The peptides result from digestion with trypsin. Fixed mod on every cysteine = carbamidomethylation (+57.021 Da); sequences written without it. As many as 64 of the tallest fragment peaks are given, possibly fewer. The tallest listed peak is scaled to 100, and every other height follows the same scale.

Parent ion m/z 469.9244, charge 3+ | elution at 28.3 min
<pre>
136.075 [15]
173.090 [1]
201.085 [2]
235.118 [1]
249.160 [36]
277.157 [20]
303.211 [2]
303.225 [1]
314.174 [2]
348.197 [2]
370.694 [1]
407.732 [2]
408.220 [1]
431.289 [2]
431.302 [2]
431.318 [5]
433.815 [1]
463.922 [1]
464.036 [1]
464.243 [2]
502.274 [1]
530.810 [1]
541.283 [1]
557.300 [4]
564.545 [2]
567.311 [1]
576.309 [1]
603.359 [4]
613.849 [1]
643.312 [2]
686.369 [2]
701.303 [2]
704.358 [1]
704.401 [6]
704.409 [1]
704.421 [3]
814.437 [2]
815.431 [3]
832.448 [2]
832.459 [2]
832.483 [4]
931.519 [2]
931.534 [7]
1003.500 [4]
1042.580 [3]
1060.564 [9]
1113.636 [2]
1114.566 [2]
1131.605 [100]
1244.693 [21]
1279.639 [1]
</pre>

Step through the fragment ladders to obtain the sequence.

For precursor m/z 469.9244 and charge 3+: neutral mass 1406.751 Da.

y series (read from the C-terminus; start 19.018, water plus a proton):
y2 303.211: +284.193 = maybe K + R; order not shown
y3 431.302: +128.091 = K
y5 603.359: +172.057 = maybe D + G; order not shown
y6 704.409: +101.050 = T
y7 832.459: +128.050 = Q
y8 931.534: +99.075 = V
y9 1060.564: +129.030 = E
y10 1131.605: +71.041 = A
y11 1244.693: +113.088 = L/I
Last y -> MH+ (whole peptide): 163.07 = Y

Series: b; read from: N-terminus; start: a proton (1.007):
b2 277.157: +276.150 = maybe L/I + Y; order not shown
b3 348.197: +71.040 = A
b5 576.309: +228.112 = maybe D + L/I, or E + V, or M + P; order not shown
b6 704.358: +128.049 = Q

Together the steps give YLAEVQT[172.057]K[284.193], with each open stretch written as its mass. I and L are not distinguished.

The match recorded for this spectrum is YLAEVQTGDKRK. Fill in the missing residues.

GD weighs 172.048, for the gap of 172.057.
RK weighs 284.196, for the gap of 284.193.
Peptide mass: 1406.752 Da (calculated).

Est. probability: 0.99
Annotation:
* 136.075 = imm Y
* 173.090 = internal AE-CO
* 201.085 = internal AE
* 249.160 = a2
* 277.157 = b2
* 303.211 = y2
* 348.197 = b3
* 407.732 = y7-H2O++
* 408.220 = y7-NH3++
* 431.302 = y3
* 463.922 = precursor-H2O+++
* 464.243 = precursor-NH3+++
* 557.300 = y10-H2O++
* 576.309 = b5
* 603.359 = y5
* 613.849 = y11-H2O++
* 704.358 = b6
* 704.409 = y6
* 814.437 = y7-H2O
* 815.431 = y7-NH3
* 832.459 = y7
* 931.534 = y8
* 1042.580 = y9-H2O
* 1060.564 = y9
* 1114.566 = y10-NH3
* 1131.605 = y10
* 1244.693 = y11